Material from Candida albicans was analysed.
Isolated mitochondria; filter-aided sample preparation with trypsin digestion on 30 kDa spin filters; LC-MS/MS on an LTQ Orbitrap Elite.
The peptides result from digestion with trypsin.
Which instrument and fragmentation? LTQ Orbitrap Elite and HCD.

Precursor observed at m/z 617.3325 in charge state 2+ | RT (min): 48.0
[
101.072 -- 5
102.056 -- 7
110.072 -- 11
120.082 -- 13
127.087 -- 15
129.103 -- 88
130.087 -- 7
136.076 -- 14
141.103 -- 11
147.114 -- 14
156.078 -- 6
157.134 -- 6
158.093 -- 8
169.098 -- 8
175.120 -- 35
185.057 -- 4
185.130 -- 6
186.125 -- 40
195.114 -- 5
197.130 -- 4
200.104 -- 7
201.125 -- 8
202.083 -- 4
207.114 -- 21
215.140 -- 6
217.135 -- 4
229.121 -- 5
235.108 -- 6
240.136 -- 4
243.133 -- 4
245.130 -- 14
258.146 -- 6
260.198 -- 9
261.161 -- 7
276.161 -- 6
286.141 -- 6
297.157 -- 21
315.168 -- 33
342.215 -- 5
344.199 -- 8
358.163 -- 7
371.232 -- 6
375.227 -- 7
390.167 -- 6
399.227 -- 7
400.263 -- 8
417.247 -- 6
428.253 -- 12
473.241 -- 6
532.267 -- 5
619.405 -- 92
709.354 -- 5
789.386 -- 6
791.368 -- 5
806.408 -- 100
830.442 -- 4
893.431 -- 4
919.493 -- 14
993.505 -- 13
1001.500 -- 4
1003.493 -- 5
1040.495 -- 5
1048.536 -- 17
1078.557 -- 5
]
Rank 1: GKEIPYELER
Match probability: 0.99
Also possible: -
Modifications: none | Mass error: +8.4 ppm | Explained intensity: 40% | Backbone bonds with an ion: 6 of 9 | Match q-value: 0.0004 | Order not fixed by the main ion series: G1-K2, Y6-E7, L8-E9
Explained peaks: 102.056: immonium E | 136.076: immonium Y | 158.093: y1-NH3 | 169.098: b2-NH3 | 175.120: y1 | 186.125: b2 | 297.157: b3-H2O | 315.168: b3 | 371.232: KEI internal | 390.167: PYE internal | 417.247: y3 | 428.253: b4 | 709.354: y5 | 789.386: y6-NH3 | 806.408: y6 | 919.493: y7 | 1048.536: y8